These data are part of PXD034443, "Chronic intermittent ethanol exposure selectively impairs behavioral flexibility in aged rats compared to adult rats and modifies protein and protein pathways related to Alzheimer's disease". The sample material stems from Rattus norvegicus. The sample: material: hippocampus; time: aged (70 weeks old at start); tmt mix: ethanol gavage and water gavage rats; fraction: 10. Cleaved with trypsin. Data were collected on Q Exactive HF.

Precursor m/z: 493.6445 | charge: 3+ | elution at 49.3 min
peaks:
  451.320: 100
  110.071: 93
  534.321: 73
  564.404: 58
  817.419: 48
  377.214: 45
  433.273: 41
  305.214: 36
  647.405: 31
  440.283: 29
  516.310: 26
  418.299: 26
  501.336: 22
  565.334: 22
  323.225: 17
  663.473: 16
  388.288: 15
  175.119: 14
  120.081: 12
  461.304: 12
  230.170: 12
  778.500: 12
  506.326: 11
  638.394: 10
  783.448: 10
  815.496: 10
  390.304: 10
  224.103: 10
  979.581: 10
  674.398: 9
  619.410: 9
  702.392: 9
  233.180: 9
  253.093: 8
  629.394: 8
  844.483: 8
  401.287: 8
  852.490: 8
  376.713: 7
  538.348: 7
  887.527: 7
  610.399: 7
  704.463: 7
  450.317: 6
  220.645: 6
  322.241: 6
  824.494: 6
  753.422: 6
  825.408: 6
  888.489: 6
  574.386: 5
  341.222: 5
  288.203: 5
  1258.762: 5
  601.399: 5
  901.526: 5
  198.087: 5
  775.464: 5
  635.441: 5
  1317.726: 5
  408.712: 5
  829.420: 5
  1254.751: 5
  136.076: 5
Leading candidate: (+304.21)-QTLQS(-18.01)AIK(+304.21)
Assignment confidence: 0.90
Could also be: none found
Error: +0.2 ppm; Intensity explained: 40%; Bonds covered: 7 of 7; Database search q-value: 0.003; Neutral mass: 1477.912 Da; Order not shown by the fragments: none
Annotated peaks:
451.320,y1
564.404,y2
635.441,y3
704.463,y4
433.273,b1
534.321,b2
647.405,b3
775.464,b4
844.483,b5
815.496,y5-NH3
516.310,b2-H2O
629.394,b3-H2O
506.326,a2
619.410,a3
305.214,tag ion